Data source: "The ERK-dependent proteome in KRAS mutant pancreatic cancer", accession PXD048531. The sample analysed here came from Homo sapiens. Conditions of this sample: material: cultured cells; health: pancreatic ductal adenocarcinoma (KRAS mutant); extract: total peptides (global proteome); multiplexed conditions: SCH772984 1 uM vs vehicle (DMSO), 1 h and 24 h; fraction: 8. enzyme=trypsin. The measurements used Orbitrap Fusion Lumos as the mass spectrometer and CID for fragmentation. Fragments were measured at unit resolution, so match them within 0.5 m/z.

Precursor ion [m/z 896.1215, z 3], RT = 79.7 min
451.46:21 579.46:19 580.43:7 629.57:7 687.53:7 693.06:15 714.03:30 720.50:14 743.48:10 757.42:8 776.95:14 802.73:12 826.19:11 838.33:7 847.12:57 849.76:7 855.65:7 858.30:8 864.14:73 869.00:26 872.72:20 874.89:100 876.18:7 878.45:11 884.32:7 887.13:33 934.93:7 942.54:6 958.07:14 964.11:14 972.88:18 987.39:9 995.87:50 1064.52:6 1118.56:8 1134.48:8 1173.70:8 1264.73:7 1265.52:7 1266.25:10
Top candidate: [TMTpro]-VLAVN[Deamidated]QENEHLM[Oxidation]EDYEK[TMTpro]
Reliability: 0.75
Other contenders: [TMTpro]-VLAVNQEN[Deamidated]EHLM[Oxidation]EDYEK[TMTpro], probability 0.20
Localization is not certain.
From protein: Alpha-actinin-4 (ACTN4, O43707)
Measured neutral mass: 2685.343 Da
Identified fragments under the best match:
451.46	y1
972.88	b14^2
693.06	y8^2
776.95	b11^2
720.50	b10^2
802.73	b5
743.48	y3
987.39	y5
1134.48	y6
858.30	y4
1173.70	b8
757.42	y9^2
1118.56	b16^2
687.53	b4